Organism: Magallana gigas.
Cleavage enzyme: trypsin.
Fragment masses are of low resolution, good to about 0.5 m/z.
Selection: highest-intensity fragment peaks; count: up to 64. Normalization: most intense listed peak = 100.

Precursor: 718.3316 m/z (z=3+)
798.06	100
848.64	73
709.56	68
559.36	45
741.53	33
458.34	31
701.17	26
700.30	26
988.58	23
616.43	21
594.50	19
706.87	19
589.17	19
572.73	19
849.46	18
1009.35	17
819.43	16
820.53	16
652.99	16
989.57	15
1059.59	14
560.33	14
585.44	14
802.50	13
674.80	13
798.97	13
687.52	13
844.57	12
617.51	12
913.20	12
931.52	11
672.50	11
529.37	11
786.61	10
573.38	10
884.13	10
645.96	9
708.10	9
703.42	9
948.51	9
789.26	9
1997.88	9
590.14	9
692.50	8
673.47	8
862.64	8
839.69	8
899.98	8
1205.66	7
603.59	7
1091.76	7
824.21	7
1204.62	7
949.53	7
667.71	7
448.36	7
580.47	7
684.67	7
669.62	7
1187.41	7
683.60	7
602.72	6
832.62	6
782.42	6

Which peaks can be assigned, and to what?
458.34: y4, 559.36: y5, 672.50: y6, 819.43: y7, 948.51: y8, 572.73: y10²⁺, 652.99: y11²⁺, 782.42: y13²⁺, 862.64: y14²⁺, 913.20: y15²⁺, 1009.35: b8, 1205.66: b10, 603.59: b10²⁺, 667.71: b11²⁺, 741.53: b12²⁺, 798.06: b13²⁺, 848.64: b14²⁺, 802.50: y7-NH3, 931.52: y8-NH3, 709.56: y12-H2O²⁺, 700.30: b6-H2O, 594.50: b10-H2O²⁺, 839.69: b14-H2O²⁺, 560.33: y5 isotope, 949.53: y8 isotope

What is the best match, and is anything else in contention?
SQITC(cam)QMC(cam)PVEFITPGER
Confidence in the match: 99%
Alternatives: nothing close